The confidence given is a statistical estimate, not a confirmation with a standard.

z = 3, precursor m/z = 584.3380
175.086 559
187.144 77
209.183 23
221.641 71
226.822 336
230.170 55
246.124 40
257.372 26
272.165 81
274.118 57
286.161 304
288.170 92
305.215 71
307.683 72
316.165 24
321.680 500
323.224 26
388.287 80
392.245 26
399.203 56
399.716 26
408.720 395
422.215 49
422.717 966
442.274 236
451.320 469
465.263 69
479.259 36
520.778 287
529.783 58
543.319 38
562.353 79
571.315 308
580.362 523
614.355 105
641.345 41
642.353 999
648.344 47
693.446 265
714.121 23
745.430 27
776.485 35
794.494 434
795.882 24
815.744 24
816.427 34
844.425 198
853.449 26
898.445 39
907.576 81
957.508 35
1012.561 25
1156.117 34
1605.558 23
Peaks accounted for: b_1²⁺ = 221.641, int(AW(+15.99)-CO) = 246.124, int(AW(+15.99)) = 274.118, b_2²⁺ = 286.161, int(W(+15.99)I-CO) = 288.170, tag ion = 305.215, int(W(+15.99)I) = 316.165, b_3²⁺ = 321.680, b_4²⁺ = 422.717, b_1 = 442.274, y_1 = 451.320, b_5²⁺ = 479.259, b_6-H2O²⁺ = 520.778, b_6²⁺ = 529.783, a_2 = 543.319, y_2-H2O = 562.353, b_2 = 571.315, y_2 = 580.362, a_3 = 614.355, b_3 = 642.353, y_3 = 693.446, y_4-H2O = 776.485, y_4 = 794.494, a_4 = 816.427, b_4 = 844.425, y_5 = 907.576, b_5 = 957.508
Likeliest peptide: (+304.21)-HEAW(+15.99)ITLEK(+304.21), probability 90%
PTMs: a TMTpro tag on the N-terminus, oxidation on W4 and a TMTpro tag on K9
Precursor error: +0.6 ppm
Matched intensity: 73%
Backbone bonds with an ion: 8 of 8
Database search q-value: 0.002
Neutral mass: 1749.992 Da
Order taken from the database: none

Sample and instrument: Cleavage enzyme: trypsin. The spectra were recorded on Orbitrap Fusion Lumos.